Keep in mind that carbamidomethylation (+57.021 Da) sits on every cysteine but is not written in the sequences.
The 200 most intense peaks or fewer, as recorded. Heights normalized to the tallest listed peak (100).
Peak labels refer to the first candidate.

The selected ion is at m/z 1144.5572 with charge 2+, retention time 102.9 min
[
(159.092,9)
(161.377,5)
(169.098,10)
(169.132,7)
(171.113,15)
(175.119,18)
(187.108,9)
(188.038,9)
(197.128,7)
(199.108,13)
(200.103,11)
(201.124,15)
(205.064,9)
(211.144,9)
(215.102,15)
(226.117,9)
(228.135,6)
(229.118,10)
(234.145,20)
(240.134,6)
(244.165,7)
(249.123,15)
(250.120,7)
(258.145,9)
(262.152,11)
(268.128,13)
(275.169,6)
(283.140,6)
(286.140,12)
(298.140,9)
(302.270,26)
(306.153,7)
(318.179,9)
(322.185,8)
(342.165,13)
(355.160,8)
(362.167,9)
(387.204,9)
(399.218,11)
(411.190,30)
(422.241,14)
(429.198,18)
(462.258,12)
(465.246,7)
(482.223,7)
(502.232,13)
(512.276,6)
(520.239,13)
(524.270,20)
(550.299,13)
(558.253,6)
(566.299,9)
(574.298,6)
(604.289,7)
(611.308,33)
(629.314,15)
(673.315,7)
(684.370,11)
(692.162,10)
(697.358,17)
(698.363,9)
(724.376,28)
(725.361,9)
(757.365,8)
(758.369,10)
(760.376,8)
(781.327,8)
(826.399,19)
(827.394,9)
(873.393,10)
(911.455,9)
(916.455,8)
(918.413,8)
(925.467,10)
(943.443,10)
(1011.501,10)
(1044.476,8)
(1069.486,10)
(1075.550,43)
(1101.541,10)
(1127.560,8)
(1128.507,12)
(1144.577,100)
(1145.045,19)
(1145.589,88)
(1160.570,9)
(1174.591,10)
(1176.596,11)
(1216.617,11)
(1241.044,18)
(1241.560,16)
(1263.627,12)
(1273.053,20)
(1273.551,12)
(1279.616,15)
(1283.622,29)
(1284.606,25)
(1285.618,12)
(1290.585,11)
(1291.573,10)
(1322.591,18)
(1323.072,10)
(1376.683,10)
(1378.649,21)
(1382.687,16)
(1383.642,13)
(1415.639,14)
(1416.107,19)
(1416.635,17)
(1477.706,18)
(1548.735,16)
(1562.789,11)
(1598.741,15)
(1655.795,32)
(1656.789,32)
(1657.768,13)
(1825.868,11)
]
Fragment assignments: 275.169: y_2, 422.241: y_3, 550.299: y_5, 697.358: y_6, 826.399: y_7, 925.467: y_8, 1283.622: y_11, 1382.687: y_12, 1598.741: y_14, 1655.795: y_15, 1825.868: y_17, 215.102: b_2, 362.167: b_3, 520.239: b_5, 258.145: y_2-NH3, 502.232: b_5-H2O, 187.108: a_2, 698.363: y_6 isotope, 1656.789: y_15 isotope
Peptide matches:
1. DVFTGIGSEVTEQVEFGAFQK, very strong, 99%
Molecular formula: C103H154N24O35; Calculated mass: 2287.1008 Da; Error: -0.4 ppm; Matched intensity: 18%; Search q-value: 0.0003; Organism: Ectocarpus siliculosus

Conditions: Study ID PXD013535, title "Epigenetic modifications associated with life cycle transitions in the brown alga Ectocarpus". The sample analysed here came from Ectocarpus siliculosus. The sample: strain: Ec32; material: histones from isolated nuclei; extract: acid-extracted histones, SDS-PAGE gel band, protease digest. The proteins underwent trypsin digestion. For these measurements the instrument was Q Exactive HF-X and fragmentation was done by HCD.